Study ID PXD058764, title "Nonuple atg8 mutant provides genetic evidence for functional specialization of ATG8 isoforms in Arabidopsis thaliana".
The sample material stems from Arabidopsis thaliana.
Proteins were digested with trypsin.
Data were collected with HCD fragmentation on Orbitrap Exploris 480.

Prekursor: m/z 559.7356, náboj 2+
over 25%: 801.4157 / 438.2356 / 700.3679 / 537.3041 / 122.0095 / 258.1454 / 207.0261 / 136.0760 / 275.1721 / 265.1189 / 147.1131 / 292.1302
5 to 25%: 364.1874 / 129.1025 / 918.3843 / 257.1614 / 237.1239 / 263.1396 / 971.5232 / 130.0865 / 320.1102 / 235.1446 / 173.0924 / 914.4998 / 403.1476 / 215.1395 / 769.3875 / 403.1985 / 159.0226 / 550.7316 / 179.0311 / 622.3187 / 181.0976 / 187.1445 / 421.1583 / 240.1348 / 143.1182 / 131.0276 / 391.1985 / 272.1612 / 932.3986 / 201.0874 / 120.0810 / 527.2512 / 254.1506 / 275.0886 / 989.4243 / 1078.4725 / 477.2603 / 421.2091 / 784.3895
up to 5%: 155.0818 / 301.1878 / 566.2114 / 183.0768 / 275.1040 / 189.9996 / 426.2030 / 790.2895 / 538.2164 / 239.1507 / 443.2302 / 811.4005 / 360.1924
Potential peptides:
#1 EAC[+45.9877]FAVEGPK with a sodium ion in place of a proton (+21.982 Da); the site is not settled (confidence 40%)
Neutral mass: 1117.457 Da
Marked peaks:
120.0810 → Imm-F
129.1025 → y(1)-H2O
130.0865 → y(1)-NH3
147.1131 → y(1)
173.0924 → a(2)
183.0768 → b(2)-H2O
201.0874 → b(2)
301.1878 → y(3)
550.7316 → p-H2O++
622.3187 → y(6)
769.3875 → y(7)
918.3843 → y(8)
989.4243 → y(9)